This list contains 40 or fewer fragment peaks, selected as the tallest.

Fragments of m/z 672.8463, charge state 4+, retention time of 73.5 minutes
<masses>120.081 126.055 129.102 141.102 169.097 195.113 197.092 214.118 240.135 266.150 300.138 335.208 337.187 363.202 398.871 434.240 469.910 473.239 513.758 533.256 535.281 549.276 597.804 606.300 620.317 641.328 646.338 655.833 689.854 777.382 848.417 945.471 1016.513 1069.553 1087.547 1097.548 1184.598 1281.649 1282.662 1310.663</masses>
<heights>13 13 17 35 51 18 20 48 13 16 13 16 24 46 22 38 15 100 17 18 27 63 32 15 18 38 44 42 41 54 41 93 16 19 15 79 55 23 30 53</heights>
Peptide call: VNPWQVRGGSTGAPPPAAPAMIEQEK [90%]
Elemental formula: C118H186N34O36S | Calculated monoisotopic mass: 2687.3490 Da | Precursor mass error: +2.6 ppm | Bond coverage: 12 of 25 | Source protein: La-related protein 1-like (LOC113508673, A0A7E5X2W4) | Residues: 153-178 | Protein's organism: Trichoplusia ni | Stretches of unproven order: V1-N2, P3-G12, E23-K26
Fragment ions: 129.102 y1-H2O | 141.102 internal-AP-CO | 169.097 internal-AP | 195.113 internal-PP | 197.092 b2-NH3 | 214.118 b2 | 240.135 internal-PAA | 266.150 internal-APP | 300.138 internal-PAM | 337.187 internal-PPAA | 363.202 internal-APPP | 434.240 internal-PPPAA | 473.239 y8++ | 533.256 y4 | 620.317 b12++ | 641.328 y12++ | 646.338 y5 | 655.833 b13++ | 689.854 y13++ | 777.382 y6 | 848.417 y7 | 945.471 y8 | 1016.513 y9 | 1087.547 y10 | 1184.598 y11 | 1281.649 y12 | 1282.662 a13 | 1310.663 b13

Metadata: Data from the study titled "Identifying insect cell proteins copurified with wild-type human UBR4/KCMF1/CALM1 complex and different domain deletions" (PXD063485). Organism(s): Trichoplusia ni. The peptides come from proteins digested with trypsin. Acquisition details: instrument Orbitrap Exploris 480, fragmentation HCD.